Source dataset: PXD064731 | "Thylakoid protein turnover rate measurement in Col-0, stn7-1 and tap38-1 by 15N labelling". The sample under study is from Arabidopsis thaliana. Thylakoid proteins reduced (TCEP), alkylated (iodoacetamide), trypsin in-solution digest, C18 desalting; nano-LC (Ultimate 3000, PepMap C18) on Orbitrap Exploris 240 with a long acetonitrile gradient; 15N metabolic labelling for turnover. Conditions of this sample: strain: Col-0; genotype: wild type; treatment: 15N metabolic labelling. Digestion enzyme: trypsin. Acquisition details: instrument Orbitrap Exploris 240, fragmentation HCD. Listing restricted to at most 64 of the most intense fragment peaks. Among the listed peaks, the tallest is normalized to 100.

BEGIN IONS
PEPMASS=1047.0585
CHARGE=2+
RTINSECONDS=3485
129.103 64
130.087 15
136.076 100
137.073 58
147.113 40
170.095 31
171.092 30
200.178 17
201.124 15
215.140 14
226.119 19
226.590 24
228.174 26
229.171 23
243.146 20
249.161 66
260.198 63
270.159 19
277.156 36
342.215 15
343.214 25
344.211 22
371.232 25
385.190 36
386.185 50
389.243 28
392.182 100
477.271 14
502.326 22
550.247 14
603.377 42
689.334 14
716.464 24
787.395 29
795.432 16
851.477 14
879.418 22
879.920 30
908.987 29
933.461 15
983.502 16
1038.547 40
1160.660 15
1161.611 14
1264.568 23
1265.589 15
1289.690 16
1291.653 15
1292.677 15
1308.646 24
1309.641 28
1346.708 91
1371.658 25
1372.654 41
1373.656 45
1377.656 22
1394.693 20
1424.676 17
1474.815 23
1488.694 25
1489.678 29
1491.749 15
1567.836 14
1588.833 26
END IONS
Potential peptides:
1. YIDLNKGEDSEILTLELK - secure
Modifications: none
Chemical formula: C93H153N21O33
Calculated mass: 2092.0940 Da
Bond coverage: 14 of 17
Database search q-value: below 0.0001
Annotation: 129.103 [y1-H2O]; 130.087 [y1-NH3]; 136.076 [imm. Y]; 147.113 [y1]; 215.140 [LT internal]; 243.146 [NK internal]; 249.161 [a2]; 260.198 [y2]; 277.156 [b2]; 371.232 [y3-H2O]; 389.243 [y3]; 392.182 [b3]; 502.326 [y4]; 603.377 [y5]; 689.334 [b12++]; 716.464 [y6]; 787.395 [b7-NH3]; 851.477 [y15++]; 908.987 [y16++]; 933.461 [b8]; 1038.547 [precursor-NH3++]; 1160.660 [y10]; 1264.568 [b11]; 1289.690 [y11]; 1346.708 [y12]; 1377.656 [b12]; 1474.815 [y13]; 1588.833 [y14]